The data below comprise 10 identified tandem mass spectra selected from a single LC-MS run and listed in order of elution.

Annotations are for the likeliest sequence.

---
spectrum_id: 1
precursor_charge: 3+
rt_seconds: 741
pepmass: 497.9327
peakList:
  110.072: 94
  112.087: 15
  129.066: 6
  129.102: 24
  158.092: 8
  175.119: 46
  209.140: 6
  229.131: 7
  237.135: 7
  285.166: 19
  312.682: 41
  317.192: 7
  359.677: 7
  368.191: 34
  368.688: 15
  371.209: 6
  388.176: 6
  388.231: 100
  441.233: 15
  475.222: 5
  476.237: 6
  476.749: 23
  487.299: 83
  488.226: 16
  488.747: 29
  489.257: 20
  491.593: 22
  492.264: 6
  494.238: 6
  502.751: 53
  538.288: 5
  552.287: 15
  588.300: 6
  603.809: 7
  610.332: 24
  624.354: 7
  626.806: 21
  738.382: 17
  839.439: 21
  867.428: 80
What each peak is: 175.119 [y1 +R]; 317.192 [y3 +AA]; 388.231 [y4 +A]; 487.299 [y5 +V]; 624.354 [y6 +H]; 312.682 [y6++]; 441.233 [y9++ +AGE]; 603.809 [y12++ +PVE]; 129.066 [b2 +AG]; 285.166 [b3 +R]; 610.332 [b6 +PVE]; 738.382 [b8 +AG]; 867.428 [b9 +E]; 502.751 [b10++ +H]; 552.287 [b11++ +V]; 158.092 [y1-NH3]; 229.131 [y2-NH3]; 371.209 [y4-NH3]; 368.191 [y7-H2O++]; 368.688 [y7-NH3++]; 494.238 [b10-NH3++]; 839.439 [a9]; 491.593 [parent-H2O+++]; 209.140 [int HV-CO]; 237.135 [int HV]; 110.072 [immonium H]; 112.087 [immonium R-NH3]
ID: AGRPVEAGEHVAAAR isolated at M+1
How sure: almost certain, 99%

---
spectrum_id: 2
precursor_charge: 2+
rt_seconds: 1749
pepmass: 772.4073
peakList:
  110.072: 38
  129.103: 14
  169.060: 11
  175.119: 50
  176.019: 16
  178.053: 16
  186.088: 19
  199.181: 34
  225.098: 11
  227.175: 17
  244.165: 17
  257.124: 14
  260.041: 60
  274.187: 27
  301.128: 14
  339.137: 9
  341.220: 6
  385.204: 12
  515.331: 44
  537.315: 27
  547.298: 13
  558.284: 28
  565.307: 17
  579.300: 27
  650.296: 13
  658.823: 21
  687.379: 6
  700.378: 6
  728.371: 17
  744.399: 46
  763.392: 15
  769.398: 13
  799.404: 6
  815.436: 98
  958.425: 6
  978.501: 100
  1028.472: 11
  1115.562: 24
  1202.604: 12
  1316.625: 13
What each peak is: 175.119 [y1 +R]; 274.187 [y2 +V]; 515.331 [y4 +IQ]; 687.379 [y6 +GD]; 744.399 [y7 +G]; 815.436 [y8 +A]; 978.501 [y9 +Y]; 1115.562 [y10 +H]; 558.284 [y10++]; 1202.604 [y11 +S]; 1316.625 [y12 +N]; 658.823 [y12++]; 227.175 [b2 +LI]; 341.220 [b3 +N]; 565.307 [b5 +SH]; 728.371 [b6 +Y]; 799.404 [b7 +A]; 1028.472 [b10 +GGD]; 547.298 [b5-H2O]; 199.181 [a2]; 537.315 [a5]; 700.378 [a6]; 763.392 [parent-NH3++]; 186.088 [int AGG]; 225.098 [int SH]; 301.128 [int HY]; 110.072 [immonium H]
ID: LINSHYAGGDIQVR isolated at M+1
How sure: almost certain, 99%

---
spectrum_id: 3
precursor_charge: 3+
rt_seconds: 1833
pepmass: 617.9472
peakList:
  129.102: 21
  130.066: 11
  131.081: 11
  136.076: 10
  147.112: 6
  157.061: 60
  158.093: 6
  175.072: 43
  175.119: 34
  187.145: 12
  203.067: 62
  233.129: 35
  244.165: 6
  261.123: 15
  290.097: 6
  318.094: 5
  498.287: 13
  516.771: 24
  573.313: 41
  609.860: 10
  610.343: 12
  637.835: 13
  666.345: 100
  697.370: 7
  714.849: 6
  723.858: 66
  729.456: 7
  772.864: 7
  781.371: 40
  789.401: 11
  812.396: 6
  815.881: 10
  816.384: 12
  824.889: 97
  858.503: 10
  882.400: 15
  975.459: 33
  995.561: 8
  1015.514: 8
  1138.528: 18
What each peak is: 175.119 [y1 +R]; 789.401 [y8]; 516.771 [y10++ +SR]; 573.313 [y11++ +I]; 637.835 [y12++ +E]; 666.345 [y13++ +G]; 723.858 [y14++ +D]; 781.371 [y15++ +D]; 824.889 [y16++ +S]; 882.400 [y17++ +D]; 203.067 [b2 +SD]; 290.097 [b3 +S]; 158.093 [y1-NH3]; 1015.514 [y10-NH3]; 714.849 [y14-H2O++]; 772.864 [y15-NH3++]; 815.881 [y16-H2O++]; 175.072 [a2]; 318.094 [int DSD]; 816.384 [y16-H2O++ isotope]
ID: SDSDDGEISRGGTGWGVR isolated at M+1
How sure: almost certain, 99%

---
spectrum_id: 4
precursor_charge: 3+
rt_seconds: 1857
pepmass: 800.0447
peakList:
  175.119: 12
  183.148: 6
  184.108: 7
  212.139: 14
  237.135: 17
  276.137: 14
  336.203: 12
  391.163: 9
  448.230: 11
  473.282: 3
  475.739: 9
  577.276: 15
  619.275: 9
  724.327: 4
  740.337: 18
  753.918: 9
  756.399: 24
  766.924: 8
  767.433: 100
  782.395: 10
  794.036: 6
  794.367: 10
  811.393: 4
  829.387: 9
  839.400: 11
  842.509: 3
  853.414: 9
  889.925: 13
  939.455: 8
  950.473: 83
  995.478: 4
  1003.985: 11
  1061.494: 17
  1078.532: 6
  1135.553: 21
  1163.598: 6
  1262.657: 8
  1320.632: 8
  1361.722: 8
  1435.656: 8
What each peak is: 175.119 [y1 +R]; 448.230 [y3 +WS]; 577.276 [y4 +E]; 740.337 [y5 +Y]; 853.414 [y6 +L]; 950.473 [y7 +P]; 475.739 [y7++]; 1078.532 [y8 +Q]; 1135.553 [y9 +G]; 1320.632 [y11 +GQ]; 1435.656 [y12 +D]; 839.400 [y15++ +GGK]; 889.925 [y16++ +T]; 939.455 [y17++ +V]; 1003.985 [y18++ +E]; 1061.494 [y19++ +D]; 276.137 [b2 +M(+15.99)K]; 391.163 [b3 +D]; 619.275 [b5 +EV]; 724.327 [b14++]; 829.387 [b16++ +PL]; 995.478 [y18-NH3++]; 212.139 [b2-CH4SO]; 794.036 [parent-NH3+++]; 794.367 [parent-NH3+++ isotope]
ID: M(+15.99)KDEVTGGKDGQGQPLYEWSR isolated at M+1
How sure: almost certain, 99%

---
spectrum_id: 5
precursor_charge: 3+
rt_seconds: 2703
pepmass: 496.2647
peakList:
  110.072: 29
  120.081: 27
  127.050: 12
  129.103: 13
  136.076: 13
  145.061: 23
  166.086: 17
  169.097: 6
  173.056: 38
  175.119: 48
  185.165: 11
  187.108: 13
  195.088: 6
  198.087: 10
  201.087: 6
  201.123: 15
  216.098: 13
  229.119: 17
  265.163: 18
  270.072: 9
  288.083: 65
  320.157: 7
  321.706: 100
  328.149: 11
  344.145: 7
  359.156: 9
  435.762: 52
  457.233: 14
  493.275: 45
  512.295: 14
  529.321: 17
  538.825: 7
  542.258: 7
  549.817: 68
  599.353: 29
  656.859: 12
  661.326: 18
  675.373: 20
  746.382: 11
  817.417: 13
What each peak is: 175.119 [y1 +R]; 529.321 [y4 +PTR]; 265.163 [y4++]; 321.706 [y5++ +I]; 435.762 [y7++ +ID]; 493.275 [y8++ +D]; 549.817 [y9++ +I]; 599.353 [y10++ +V]; 656.859 [y11++ +D]; 173.056 [b2 +DG]; 288.083 [b3 +D]; 512.295 [y4-NH3]; 270.072 [b3-H2O]; 145.061 [a2]; 201.123 [int ID-CO]; 229.119 [int ID]; 344.145 [int DID]; 457.233 [int IDID]
ID: DGDVIDIDIPTRR isolated at M+2
How sure: almost certain, 99%

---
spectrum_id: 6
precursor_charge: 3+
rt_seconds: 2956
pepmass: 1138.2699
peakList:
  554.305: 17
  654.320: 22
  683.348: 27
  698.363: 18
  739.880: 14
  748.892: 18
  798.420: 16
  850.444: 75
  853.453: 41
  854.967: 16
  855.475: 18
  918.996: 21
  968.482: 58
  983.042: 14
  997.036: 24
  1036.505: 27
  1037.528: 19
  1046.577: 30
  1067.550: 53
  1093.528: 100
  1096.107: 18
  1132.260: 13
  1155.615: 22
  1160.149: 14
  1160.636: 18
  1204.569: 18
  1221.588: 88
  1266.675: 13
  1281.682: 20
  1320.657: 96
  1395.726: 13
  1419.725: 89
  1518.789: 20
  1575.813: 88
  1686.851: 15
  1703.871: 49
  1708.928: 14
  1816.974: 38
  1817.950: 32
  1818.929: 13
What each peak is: 654.320 [y6]; 850.444 [y8 +PV]; 1036.505 [y10 +GE]; 1093.528 [y11 +G]; 1221.588 [y12 +Q]; 1320.657 [y13 +V]; 1419.725 [y14 +V]; 1518.789 [y15 +V]; 1575.813 [y16 +G]; 1703.871 [y17 +Q]; 1816.974 [y18 +I]; 554.305 [b6]; 683.348 [b7 +E]; 853.453 [b9 +GI]; 968.482 [b10 +D]; 1067.550 [b11 +V]; 1266.675 [b13 +AK]; 1395.726 [b14 +E]; 698.363 [b14++]; 748.892 [b15++ +T]; 798.420 [b16++ +V]; 1708.928 [b17 +I]; 854.967 [b17++]; 918.996 [b18++ +Q]; 997.036 [b20++ +GV]; 1046.577 [b21++ +V]; 1096.107 [b22++ +V]; 1160.149 [b23++ +Q]; 1281.682 [b26++ +GGE]; 1204.569 [y12-NH3]; 1686.851 [y17-NH3]; 739.880 [b15-H2O++]; 1132.260 [parent-NH3+++]; 855.475 [b17++ isotope]
ID: RGGPSVEGIDVAKETVIQGVVVQGGEPVSTGYAR isolated at M+1
How sure: almost certain, 99%

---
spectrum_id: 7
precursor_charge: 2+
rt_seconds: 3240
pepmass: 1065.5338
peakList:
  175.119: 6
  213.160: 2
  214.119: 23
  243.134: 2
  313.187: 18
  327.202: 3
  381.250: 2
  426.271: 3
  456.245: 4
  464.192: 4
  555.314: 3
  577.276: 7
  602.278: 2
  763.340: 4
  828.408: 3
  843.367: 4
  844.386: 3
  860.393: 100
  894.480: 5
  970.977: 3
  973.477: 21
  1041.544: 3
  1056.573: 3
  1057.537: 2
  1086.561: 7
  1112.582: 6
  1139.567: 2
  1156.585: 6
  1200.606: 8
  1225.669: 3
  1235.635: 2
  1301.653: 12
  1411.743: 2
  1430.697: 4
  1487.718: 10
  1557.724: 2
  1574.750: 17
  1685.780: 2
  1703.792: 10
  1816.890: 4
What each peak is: 175.119 [y1 +R]; 464.192 [y3 +C(+57.02)E]; 577.276 [y4 +L]; 763.340 [y6 +GE]; 860.393 [y7 +P]; 973.477 [y8 +L]; 1086.561 [y9 +L]; 1200.606 [y10 +N]; 1301.653 [y11 +T]; 1430.697 [y12 +E]; 1487.718 [y13 +G]; 1574.750 [y14 +S]; 1703.792 [y15 +E]; 1816.890 [y16 +L]; 214.119 [b2 +VN]; 313.187 [b3 +V]; 426.271 [b4 +L]; 555.314 [b5 +E]; 828.408 [b8 +SGE]; 1156.585 [b11 +TNL]; 843.367 [y7-NH3]; 1557.724 [y14-NH3]; 1685.780 [y15-H2O]; 1139.567 [b11-NH3]; 213.160 [int VL]; 243.134 [int LE]; 327.202 [int NVL]; 381.250 [int LLPG]; 456.245 [int NVLE]
ID: VNVLESGETNLLPGELC(+57.02)ER isolated at M+1
How sure: almost certain, 99%

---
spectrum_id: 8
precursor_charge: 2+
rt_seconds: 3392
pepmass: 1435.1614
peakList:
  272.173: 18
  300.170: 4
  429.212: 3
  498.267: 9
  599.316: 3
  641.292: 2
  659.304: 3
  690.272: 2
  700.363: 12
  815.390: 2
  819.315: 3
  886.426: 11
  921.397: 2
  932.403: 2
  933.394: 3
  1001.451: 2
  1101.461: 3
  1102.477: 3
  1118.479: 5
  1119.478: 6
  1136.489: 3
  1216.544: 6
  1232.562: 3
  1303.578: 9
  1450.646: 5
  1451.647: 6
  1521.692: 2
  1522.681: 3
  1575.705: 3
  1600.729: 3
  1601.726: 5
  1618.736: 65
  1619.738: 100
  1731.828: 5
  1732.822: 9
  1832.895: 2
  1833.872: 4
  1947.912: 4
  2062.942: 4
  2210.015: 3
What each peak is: 272.173 [y2 +PR]; 498.267 [y4 +PE]; 599.316 [y5 +T]; 700.363 [y6 +T]; 815.390 [y7 +D]; 886.426 [y8 +A]; 1001.451 [y9 +D]; 1216.544 [y12 +GGT]; 1303.578 [y13 +S]; 1450.646 [y14 +F]; 1521.692 [y15 +A]; 1618.736 [y16 +P]; 1731.828 [y17 +I]; 300.170 [b2 +WI]; 429.212 [b3 +E]; 659.304 [b5 +TE]; 921.397 [b7 +FD]; 1136.489 [b9 +NT]; 1600.729 [y16-H2O]; 641.292 [b5-H2O]; 1118.479 [b9-H2O]; 1119.478 [b9-H2O isotope]; 1451.647 [y14 isotope]; 1601.726 [y16-H2O isotope]; 1619.738 [y16 isotope]; 1732.822 [y17 isotope]
ID: WIETEFDNTIPAFSGGTDADTTPEPR isolated at M+2
How sure: almost certain, 99%

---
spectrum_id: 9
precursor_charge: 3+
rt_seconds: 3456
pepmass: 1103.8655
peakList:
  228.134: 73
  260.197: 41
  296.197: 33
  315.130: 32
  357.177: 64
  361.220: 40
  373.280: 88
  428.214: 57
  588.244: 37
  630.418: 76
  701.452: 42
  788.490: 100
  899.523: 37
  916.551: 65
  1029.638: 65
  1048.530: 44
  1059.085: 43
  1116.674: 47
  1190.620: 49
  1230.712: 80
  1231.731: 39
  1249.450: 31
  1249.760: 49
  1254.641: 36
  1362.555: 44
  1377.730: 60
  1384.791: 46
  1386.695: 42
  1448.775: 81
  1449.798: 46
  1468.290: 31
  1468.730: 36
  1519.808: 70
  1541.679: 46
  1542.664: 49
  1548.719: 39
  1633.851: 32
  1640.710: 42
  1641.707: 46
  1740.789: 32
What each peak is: 260.197 [y2 +IK]; 373.280 [y3 +L]; 630.418 [y6 +GTV]; 701.452 [y7 +A]; 788.490 [y8 +S]; 916.551 [y9 +Q]; 1029.638 [y10 +L]; 1116.674 [y11 +S]; 1230.712 [y12 +N]; 1377.730 [y13 +M(+15.99)]; 1448.775 [y14 +A]; 1519.808 [y15 +A]; 228.134 [b2 +NL]; 357.177 [b3 +E]; 428.214 [b4 +A]; 588.244 [b5 +C(+57.02)]; 1362.555 [b12]; 899.523 [y9-NH3]; 315.130 [int GEQ]
ID: NLEAC(+57.02)WTDGSDIGEQLAAM(+15.99)NSLQSAGTVLIK isolated at M+1
How sure: almost certain, 98%

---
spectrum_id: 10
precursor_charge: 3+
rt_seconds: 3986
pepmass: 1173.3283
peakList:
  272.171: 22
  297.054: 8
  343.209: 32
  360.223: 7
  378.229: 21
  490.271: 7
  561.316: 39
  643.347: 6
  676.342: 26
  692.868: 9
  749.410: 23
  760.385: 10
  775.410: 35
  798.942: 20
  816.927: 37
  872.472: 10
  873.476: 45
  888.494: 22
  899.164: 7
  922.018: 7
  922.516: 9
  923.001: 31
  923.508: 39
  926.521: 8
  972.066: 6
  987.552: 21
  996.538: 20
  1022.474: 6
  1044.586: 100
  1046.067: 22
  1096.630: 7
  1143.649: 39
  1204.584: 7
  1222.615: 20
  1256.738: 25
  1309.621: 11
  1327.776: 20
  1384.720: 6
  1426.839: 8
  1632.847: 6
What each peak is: 272.171 [y2 +PR]; 343.209 [y3 +A]; 490.271 [y4 +F]; 561.316 [y5 +A]; 676.342 [y6 +D]; 775.410 [y7 +V]; 888.494 [y8 +L]; 987.552 [y9 +V]; 1044.586 [y10 +G]; 1143.649 [y11 +V]; 1256.738 [y12 +L]; 1327.776 [y13 +A]; 1426.839 [y14 +V]; 643.347 [b6]; 1022.474 [b9 +EYS]; 1222.615 [b11 +SL]; 1309.621 [b12 +S]; 1632.847 [b15 +PLL]; 1204.584 [b11-H2O]
ID: FTPPSIEYSSLSPLLIVFVVALVGVLVDAFAPR isolated at M+1
How sure: almost certain, 99%

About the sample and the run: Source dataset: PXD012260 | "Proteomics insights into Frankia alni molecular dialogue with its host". Organism of origin: Frankia alni ACN14a. Sample details: strain: ACN14a. Digestion was done with trypsin. Tandem mass spectra were obtained on Q Exactive.